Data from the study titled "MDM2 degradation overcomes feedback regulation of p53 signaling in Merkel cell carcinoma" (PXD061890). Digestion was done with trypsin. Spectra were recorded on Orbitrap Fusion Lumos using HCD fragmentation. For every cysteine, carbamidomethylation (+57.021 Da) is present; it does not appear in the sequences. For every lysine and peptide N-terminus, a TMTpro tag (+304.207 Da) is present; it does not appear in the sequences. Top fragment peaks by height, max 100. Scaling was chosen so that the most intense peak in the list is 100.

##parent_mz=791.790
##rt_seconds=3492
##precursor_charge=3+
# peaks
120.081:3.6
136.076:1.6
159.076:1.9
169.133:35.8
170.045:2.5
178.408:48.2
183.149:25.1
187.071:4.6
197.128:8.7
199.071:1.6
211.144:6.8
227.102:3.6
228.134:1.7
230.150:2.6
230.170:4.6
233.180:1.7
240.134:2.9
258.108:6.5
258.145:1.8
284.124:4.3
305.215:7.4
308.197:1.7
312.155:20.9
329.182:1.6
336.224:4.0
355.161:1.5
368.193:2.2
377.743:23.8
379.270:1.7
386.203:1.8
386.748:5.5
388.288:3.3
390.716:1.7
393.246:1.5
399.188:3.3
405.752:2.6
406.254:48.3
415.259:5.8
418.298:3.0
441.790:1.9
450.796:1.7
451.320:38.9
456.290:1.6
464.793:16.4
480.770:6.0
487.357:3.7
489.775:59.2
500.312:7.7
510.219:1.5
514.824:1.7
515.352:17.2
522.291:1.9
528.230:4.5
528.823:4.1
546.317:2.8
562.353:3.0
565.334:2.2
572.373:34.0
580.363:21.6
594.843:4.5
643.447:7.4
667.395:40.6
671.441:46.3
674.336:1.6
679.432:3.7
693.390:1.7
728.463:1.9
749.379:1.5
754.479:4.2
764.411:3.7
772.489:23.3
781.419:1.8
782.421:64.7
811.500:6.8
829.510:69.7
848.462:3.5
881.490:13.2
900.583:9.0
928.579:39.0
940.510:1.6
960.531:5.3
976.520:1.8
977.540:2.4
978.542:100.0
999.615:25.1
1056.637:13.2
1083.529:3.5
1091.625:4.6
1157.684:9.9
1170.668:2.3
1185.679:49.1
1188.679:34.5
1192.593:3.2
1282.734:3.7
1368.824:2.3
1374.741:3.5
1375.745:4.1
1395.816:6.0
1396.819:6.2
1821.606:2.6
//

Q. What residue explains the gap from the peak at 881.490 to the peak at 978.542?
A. Observed difference: 97.052. Matching residue: proline (P). Residue mass: 97.053.

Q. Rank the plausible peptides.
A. PLGVTGVAGEPLPVDSEK (0.99)

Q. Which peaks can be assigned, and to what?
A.
int(TG)	159.076
int(PV-CO)	169.133
int(PL-CO)	183.149
int(GE)	187.071
int(PV)	197.128
int(PL)	211.144
int(EP)	227.102
int(GVA)	228.134
int(GVT-H2O)	240.134
int(AGE)	258.108
int(GVT)	258.145
int(GEP)	284.124
whole tag	305.215
int(PLP)	308.197
int(PVD)	312.155
int(TGVA)	329.182
int(AGEP)	355.161
int(PVDS)	399.188
y1	451.320
y6-H2O²⁺	480.770
a2	487.357
y6²⁺	489.775
b2	515.352
int(PLPVD)	522.291
int(PVDSE)	528.230
y7²⁺	546.317
y2-H2O	562.353
b3	572.373
y2	580.363
y8²⁺	594.843
a4	643.447
y3	667.395
b4	671.441
b5-H2O	754.479
y4-H2O	764.411
b5	772.489
y4	782.421
b6-H2O	811.500
b6	829.510
y5	881.490
a7	900.583
b7	928.579
y6-H2O	960.531
y17-H2O²⁺	977.540
y6	978.542
b8	999.615
b9	1056.637
y7	1091.625
a10	1157.684
y8-H2O	1170.668
b10	1185.679
y8	1188.679
b11	1282.734
y10	1374.741
y10 iso1	1375.745
b12	1395.816
b12 iso1	1396.819